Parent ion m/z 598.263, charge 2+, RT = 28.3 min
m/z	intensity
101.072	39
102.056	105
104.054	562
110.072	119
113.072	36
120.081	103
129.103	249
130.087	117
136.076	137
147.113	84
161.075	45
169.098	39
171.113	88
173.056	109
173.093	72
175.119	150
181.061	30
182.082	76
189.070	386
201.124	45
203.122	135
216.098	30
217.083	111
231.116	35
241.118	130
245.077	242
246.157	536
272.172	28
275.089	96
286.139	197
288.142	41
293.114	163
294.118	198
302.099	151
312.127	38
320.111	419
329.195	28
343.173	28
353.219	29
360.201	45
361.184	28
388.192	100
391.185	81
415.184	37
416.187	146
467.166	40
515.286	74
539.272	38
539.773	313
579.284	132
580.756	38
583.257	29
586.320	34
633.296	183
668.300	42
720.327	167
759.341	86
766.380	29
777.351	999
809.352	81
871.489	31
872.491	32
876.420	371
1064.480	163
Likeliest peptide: MGMVGSGTNN[Deamidated]AR
Match confidence: moderate
Also possible: MGMVGSGTN[Deamidated]NAR (very weak)
Localization is not certain.
Protein's organism: Homo sapiens
Assignments (top candidate): 777.351 [y8+], 104.054 [immonium M], 246.157 [y2+], 320.111 [b3+], 189.070 [b2+], 876.420 [y9+], 633.296 [y6+], 720.327 [y7+], 1064.480 [y11+], 302.099 [b3-H2O+], 175.119 [y1+], 203.122 [internal MV-CO], 759.341 [y8-H2O+], 161.075 [a2+], 231.116 [internal MV], 216.098 [internal TN], 343.173 [y3-H2O+], 361.184 [y3+]

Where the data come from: Sample organism: Homo sapiens. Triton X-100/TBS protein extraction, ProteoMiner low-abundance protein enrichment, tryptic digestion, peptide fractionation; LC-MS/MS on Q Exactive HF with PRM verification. Fragmentation by HCD.